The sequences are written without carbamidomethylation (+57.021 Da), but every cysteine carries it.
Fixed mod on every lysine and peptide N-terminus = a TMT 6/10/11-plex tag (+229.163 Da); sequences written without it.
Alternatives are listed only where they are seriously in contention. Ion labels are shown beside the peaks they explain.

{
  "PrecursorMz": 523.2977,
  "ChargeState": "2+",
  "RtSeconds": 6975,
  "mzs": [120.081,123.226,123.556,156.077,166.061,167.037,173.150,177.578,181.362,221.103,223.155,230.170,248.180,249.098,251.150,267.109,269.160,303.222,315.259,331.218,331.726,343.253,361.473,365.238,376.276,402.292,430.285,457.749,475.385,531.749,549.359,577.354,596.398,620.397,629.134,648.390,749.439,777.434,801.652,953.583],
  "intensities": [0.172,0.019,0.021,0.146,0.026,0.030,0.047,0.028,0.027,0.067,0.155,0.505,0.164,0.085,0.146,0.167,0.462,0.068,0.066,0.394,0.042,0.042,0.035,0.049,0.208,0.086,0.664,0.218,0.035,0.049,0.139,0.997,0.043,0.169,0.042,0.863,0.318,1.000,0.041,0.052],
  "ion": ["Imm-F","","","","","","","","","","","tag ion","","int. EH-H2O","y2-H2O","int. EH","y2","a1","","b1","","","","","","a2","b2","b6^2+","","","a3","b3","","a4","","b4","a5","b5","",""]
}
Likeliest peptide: TVFAEHI - 98%
Mods: only the fixed ones; Intensity explained: 82%; Bond coverage: 6 of 6; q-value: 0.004; Protein's organism: Homo sapiens; Measured neutral mass: 1044.581 Da; Cleavage: one end was not made by the enzyme

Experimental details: The sample material stems from Homo sapiens. Sample conditions: material: lung tissue; clinical group: never-smoker lung adenocarcinoma without EGFR or ALK alteration; extract: tryptic peptides, high-pH reversed-phase fraction, global proteome; fraction: 12. enzyme=trypsin. Recorded with HCD fragmentation (instrument: Q Exactive).